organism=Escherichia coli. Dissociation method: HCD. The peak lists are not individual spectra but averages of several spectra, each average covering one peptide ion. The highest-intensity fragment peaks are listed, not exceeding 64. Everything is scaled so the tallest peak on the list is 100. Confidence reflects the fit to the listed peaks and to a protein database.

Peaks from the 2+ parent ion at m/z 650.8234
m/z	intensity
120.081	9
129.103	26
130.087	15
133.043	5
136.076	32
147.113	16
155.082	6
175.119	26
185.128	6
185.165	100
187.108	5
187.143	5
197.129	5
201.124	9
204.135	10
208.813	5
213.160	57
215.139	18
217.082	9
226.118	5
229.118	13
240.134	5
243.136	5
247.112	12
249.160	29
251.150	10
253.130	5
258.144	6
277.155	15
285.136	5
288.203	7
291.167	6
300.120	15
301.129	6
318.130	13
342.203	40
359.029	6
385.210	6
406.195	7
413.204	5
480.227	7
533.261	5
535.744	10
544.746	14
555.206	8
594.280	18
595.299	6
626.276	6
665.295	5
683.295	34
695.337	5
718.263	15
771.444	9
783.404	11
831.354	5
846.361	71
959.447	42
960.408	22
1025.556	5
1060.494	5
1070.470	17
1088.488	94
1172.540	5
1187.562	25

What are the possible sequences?
IVEIYGPESSGK with a sodium ion in place of a proton (+21.982 Da) (unlocalised)
Assignment confidence: 99%
Runners-up: none in contention

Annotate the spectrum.
147.11 -> y1, 204.14 -> y2, 291.17 -> y3, 626.28 -> y6, 683.30 -> y7, 846.36 -> y8, 959.45 -> y9, 480.23 -> y9^2+, 1088.49 -> y10, 544.75 -> y10^2+, 1187.56 -> y11, 594.28 -> y11^2+, 213.16 -> b2, 342.20 -> b3, 129.10 -> y1-H2O, 130.09 -> y1-NH3, 187.11 -> y2-NH3, 1070.47 -> y10-H2O, 535.74 -> y10-H2O^2+, 185.17 -> a2, 155.08 -> GP internal, 201.12 -> VE-CO internal, 215.14 -> EI-CO internal, 229.12 -> VE internal, 243.14 -> EI internal, 249.16 -> IY-CO internal, 277.16 -> IY internal, 406.20 -> EIY internal, 136.08 -> imm. Y

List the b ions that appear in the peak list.
b2 and b3.